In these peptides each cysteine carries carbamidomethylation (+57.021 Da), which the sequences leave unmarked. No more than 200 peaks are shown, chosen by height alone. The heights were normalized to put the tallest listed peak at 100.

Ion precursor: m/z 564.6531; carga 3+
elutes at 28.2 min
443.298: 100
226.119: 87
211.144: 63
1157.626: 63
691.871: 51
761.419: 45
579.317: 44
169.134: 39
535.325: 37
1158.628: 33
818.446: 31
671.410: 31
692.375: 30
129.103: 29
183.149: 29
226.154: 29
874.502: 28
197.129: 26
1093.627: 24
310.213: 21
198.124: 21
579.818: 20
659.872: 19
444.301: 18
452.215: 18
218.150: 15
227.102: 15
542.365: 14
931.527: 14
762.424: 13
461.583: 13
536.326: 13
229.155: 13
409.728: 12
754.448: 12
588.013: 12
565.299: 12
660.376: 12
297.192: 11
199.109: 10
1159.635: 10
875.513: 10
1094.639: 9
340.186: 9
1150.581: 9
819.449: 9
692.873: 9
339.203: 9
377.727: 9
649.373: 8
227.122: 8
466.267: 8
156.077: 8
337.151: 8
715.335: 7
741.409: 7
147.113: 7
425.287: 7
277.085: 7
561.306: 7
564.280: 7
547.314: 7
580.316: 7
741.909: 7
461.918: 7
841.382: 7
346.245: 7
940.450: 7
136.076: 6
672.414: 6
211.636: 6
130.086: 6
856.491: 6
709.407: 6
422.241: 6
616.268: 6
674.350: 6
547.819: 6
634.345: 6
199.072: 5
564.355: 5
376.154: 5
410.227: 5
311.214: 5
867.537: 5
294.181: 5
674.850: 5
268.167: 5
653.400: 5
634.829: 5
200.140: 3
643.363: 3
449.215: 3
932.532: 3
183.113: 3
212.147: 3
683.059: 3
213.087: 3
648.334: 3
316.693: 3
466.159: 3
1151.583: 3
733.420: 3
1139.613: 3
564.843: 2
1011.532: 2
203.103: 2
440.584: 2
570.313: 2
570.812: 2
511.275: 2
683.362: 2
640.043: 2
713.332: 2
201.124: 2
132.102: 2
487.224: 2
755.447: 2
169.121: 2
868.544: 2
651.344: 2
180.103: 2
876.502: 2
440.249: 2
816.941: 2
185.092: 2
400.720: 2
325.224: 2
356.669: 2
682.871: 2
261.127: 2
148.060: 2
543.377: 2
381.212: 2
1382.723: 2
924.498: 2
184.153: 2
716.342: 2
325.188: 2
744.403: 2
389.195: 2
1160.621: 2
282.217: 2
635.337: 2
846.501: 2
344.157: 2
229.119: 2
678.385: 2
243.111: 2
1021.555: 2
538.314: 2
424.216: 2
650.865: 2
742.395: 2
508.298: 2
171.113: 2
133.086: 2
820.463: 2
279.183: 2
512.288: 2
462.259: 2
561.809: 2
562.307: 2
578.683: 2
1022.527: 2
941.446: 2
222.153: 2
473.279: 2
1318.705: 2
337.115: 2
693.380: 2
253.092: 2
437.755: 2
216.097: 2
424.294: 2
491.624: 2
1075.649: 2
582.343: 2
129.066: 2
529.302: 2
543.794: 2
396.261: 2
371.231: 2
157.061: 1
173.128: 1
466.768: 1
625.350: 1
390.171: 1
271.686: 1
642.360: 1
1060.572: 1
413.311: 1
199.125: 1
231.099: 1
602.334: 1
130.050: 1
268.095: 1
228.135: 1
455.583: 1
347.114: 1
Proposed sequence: LPVPQPEIM(ox)EVPKAK [very likely, 95%]
Error: +2.8 ppm | Share of listed intensity explained: 83% | Source protein: Beta-casein (CSN2, P05814) | Protein positions: 91-105 | Organism: Homo sapiens | Neutral mass: 1690.937 Da | Order not fixed by the main ion series: L1-P2, P4-Q5
Assignments:
y1: 147.113
y2: 218.150
y3: 346.245
y4: 443.298
y4++: 222.153
y5: 542.365
y5++: 271.686
y6: 671.410
y7: 818.446
y7++: 409.728
y8: 931.527
y8++: 466.267
y9: 1060.572
y10: 1157.626
y10++: 579.317
y12: 1382.723
y12++: 691.871
y12+++: 461.583
y13++: 741.409
b2: 211.144
b3: 310.213
b5: 535.325
b7: 761.419
b8: 874.502
b10: 1150.581
y1-H2O: 129.103
y1-NH3: 130.086
y2-H2O: 200.140
y2-NH3: 201.124
y4-H2O: 425.287
y6-H2O: 653.400
y7-CH4SO: 754.448
y7-CH4SO++: 377.727
y7-H2O++: 400.720
y10-CH4SO: 1093.627
y10-H2O: 1139.613
y10-CH4SO++: 547.314
y10-H2O++: 570.313
y11-H2O++: 634.345
y11-NH3++: 634.829
y12-CH4SO++: 659.872
y12-H2O++: 682.871
y12-NH3++: 683.362
y13-CH4SO++: 709.407
b8-H2O: 856.491
a2: 183.149
a3: 282.217
int. PV-CO: 169.134
int. PV: 197.129
int. PQ-CO: 198.124
int. PE-CO: 199.109
int. PQ: 226.119
int. PK: 226.154
int. PE: 227.102
int. EV: 229.119
int. IM(ox): 261.127
int. M(ox)E: 277.085
int. PVP: 294.181
int. PKA: 297.192
int. VPQ: 325.188
int. VPK: 325.224
int. PEI: 340.186
int. M(ox)EV: 376.154
int. EIM(ox): 390.171
int. VPKA: 396.261
int. PVPQ: 422.241
int. PQPE: 452.215
int. PEIM(ox): 487.224
int. PQPEI: 565.299
int. PEIM(ox)E: 616.268
int. PVPQPE: 648.334
int. PEIM(ox)EV: 715.335
a2 M+1: 184.153
int. PQ-CO M+1: 199.125
b2 M+1: 212.147
int. PQ M+1: 227.122
b3 M+1: 311.214
y7++ M+1: 410.227
y4 M+1: 444.301
y12+++ M+1: 461.918
y8++ M+1: 466.768
b5 M+1: 536.326
y10-CH4SO++ M+1: 547.819
y10-H2O++ M+1: 570.812
y10++ M+1: 579.818
y10++ M+2: 580.316
y11-NH3++ M+1: 635.337
y12-CH4SO++ M+1: 660.376
y6 M+1: 672.414
y12++ M+1: 692.375
y12++ M+2: 692.873
y12++ M+3: 693.380
int. PEIM(ox)EV M+1: 716.342
y13++ M+1: 741.909
y7-CH4SO M+1: 755.447
b7 M+1: 762.424
y7 M+1: 819.449
b8 M+1: 875.513
y8 M+1: 932.532
y10-CH4SO M+1: 1094.639
b10 M+1: 1151.583
y10 M+1: 1158.628
y10 M+2: 1159.635

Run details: Organism: Homo sapiens. Sample details: material: breast milk. Precursors were fragmented using HCD.